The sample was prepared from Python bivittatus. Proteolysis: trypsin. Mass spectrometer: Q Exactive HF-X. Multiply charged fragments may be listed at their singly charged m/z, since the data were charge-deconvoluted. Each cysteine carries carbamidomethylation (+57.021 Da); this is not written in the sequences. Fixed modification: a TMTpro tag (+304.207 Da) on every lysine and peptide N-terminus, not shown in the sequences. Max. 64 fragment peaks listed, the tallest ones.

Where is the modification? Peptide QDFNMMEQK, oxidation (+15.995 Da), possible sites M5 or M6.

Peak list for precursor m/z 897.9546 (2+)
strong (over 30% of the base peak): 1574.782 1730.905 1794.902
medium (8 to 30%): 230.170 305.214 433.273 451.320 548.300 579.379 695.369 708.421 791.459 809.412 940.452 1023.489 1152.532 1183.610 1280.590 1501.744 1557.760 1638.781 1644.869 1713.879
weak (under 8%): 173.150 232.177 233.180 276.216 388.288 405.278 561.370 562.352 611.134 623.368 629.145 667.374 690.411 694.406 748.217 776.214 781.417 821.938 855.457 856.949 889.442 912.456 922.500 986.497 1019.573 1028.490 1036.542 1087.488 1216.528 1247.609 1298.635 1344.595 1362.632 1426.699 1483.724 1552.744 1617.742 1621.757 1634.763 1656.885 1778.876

The modification is located at M6, i.e. QDFNMM(ox)EQK. A fit to y4 at 855.457 and b5 at 940.452 is obtained with M6 and not with M5.

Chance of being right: 99%
Assignments:
- 1794.902: precursor
- 548.300: b2
- 451.320: y1
- 809.412: b4
- 433.273: b1
- 940.452: b5
- 305.214: tag ion
- 791.459: y4-CH4SO
- 579.379: y2
- 1183.610: y7-CH4SO
- 708.421: y3
- 695.369: b3
- 1280.590: b8-CH4SO
- 1023.489: b6-CH4SO
- 1152.532: b7-CH4SO
- 922.500: y5-CH4SO
- 1298.635: y8-CH4SO
- 1036.542: y6-CH4SO
- 781.417: a4
- 405.278: a1
- 667.374: a3
- 912.456: a5
- 1216.528: b7
- 855.457: y4
- 1344.595: b8
- 1087.488: b6
- 1247.609: y7
- 562.352: y2-NH3
- 690.411: y3-H2O
- 889.442: precursor-NH3²⁺
- 561.370: y2-H2O
- 986.497: y5
- 1362.632: y8